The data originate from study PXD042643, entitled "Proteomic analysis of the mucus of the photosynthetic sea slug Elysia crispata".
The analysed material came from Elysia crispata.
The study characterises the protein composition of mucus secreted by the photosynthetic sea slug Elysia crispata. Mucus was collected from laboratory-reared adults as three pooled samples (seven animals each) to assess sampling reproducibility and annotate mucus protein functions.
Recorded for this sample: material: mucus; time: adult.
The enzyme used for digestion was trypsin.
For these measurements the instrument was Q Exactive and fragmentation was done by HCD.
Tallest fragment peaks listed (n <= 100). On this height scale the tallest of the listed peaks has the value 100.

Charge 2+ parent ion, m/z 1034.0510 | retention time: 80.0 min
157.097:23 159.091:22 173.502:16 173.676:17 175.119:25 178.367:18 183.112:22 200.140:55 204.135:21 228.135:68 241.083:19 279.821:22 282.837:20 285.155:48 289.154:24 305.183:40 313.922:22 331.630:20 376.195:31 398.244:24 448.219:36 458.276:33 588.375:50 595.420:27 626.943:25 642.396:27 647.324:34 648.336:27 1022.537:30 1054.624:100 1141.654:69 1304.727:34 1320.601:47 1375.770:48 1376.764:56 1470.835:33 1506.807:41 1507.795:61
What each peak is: 204.135 [y2 +GK]; 305.183 [y3 +T]; 588.375 [y6 +GLL]; 1054.624 [y10]; 1141.654 [y11 +S]; 1304.727 [y12 +Y]; 1375.770 [y13 +A]; 1506.807 [y14 +M]; 448.219 [b4]; 285.155 [GIN internal]; 398.244 [GINL internal]; 1376.764 [y13 M+1]
ID: YGINLMAYSPLQQGLLTGK
Probability: 99%
Calculated mass: 2066.0870 Da
Precursor error: +0.2 ppm
Cleavages seen: 9 of 18
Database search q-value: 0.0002
Protein: NADP-dependent oxidoreductase domain-containing protein (RRG08_018086, A0AAE0ZEC3)
Position in protein: 242-260
Order not shown by the fragments: Y1-N4, P10-Q13, G14-L16, G18-K19